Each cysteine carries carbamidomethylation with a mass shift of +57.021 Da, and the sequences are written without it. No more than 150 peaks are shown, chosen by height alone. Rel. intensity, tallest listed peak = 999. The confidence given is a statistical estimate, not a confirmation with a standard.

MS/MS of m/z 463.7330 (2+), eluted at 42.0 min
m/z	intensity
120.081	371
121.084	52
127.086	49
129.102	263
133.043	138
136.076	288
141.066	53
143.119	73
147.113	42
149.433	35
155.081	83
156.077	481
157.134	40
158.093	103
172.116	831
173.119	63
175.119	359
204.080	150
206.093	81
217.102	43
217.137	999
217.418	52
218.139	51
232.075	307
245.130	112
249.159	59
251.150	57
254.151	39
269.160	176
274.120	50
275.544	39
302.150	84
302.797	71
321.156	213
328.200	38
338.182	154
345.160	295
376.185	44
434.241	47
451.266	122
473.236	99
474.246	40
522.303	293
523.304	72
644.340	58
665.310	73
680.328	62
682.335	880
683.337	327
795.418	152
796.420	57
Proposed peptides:
* MICAIYR: 99%
Formula: C40H67N11O10S2
Calculated mass: 925.4514 Da
Protein match: YcgL domain-containing protein PMI1171 (PMI1171, B4EVV8)
Protein's organism: Proteus mirabilis
Stretches of unproven order: none
Assignments:
133.043	Imm-C(cam)
136.076	Imm-Y
158.093	y1-NH3
175.119	y1
204.080	int. CA-CO
217.137	a2
218.139	a2 M+1
232.075	int. CA
245.130	b2
274.120	int. IC
321.156	y2-NH3
338.182	y2
345.160	int. ICA
434.241	y3-NH3
451.266	y3
522.303	y4
523.304	y4 M+1
665.310	y5-NH3
682.335	y5
683.337	y5 M+1
795.418	y6
796.420	y6 M+1

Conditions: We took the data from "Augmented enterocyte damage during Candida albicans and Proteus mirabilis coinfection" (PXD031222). Species listed for the study: Candida albicans and Proteus mirabilis HI4320. Sample conditions: strain: HI4320; medium: KBM cell culture medium; treatment: none (unconditioned medium); time: 5 h. Cleavage enzyme: trypsin. Tandem mass spectra were obtained on Q Exactive HF.